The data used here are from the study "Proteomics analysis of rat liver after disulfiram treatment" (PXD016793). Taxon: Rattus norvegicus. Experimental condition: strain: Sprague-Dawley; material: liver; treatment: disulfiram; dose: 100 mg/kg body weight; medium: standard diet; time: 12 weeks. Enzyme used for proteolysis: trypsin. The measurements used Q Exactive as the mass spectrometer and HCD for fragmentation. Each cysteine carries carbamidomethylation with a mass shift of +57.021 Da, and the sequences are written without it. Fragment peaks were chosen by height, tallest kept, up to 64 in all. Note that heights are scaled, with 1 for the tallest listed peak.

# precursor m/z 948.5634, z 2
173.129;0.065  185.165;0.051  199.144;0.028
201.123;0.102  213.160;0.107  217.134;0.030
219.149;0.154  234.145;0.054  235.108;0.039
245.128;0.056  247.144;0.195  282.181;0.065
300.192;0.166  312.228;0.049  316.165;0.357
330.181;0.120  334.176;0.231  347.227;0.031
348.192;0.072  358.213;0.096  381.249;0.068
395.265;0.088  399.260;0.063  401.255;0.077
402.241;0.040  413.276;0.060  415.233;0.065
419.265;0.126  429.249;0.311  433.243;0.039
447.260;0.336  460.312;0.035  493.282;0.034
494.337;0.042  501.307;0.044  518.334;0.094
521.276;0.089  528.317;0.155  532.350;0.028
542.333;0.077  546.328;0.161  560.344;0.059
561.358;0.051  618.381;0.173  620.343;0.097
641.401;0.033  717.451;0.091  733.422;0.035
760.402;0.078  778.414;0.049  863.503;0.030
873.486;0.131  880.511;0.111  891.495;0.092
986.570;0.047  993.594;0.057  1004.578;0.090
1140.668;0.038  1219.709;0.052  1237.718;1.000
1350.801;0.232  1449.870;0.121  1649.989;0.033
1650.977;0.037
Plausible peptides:
  VFSIVIPFLYVGTLISK	0.99
PTMs: none; Elemental formula: C95H150N18O22; Cleavages seen: 14 of 16; Order not shown by the fragments: V1-F2, S16-K17
Fragment assignments: 1237.718 [y11], 316.165 [b3-H2O], 447.260 [b4], 429.249 [b4-H2O], 1350.801 [y12], 334.176 [b3], 247.144 [b2], 618.381 [y6], 300.192 [internal-SIV], 546.328 [b5], 528.317 [b5-H2O], 219.149 [a2], 419.265 [a4], 1449.870 [y13], 330.181 [internal-FSI-H2O], 880.511 [y8], 213.160 [internal-IV], 201.123 [internal-SI], 620.343 [internal-PFLYV], 358.213 [internal-IPF], 518.334 [a5], 717.451 [y7], 521.276 [internal-PFLY], 348.192 [internal-FSI], 282.181 [internal-SIV-H2O], 173.129 [internal-SI-CO], 413.276 [internal-SIVI], 993.594 [y9], 245.128 [internal-PF], 234.145 [y2], 1219.709 [y11-H2O], 185.165 [internal-IV-CO], 561.358 [y5], 433.243 [internal-LYVG], 235.108 [internal-FS], 1140.668 [y10], 460.312 [y4], 1649.989 [y15], 641.401 [b6-H2O], 347.227 [y3], 217.134 [internal-PF-CO]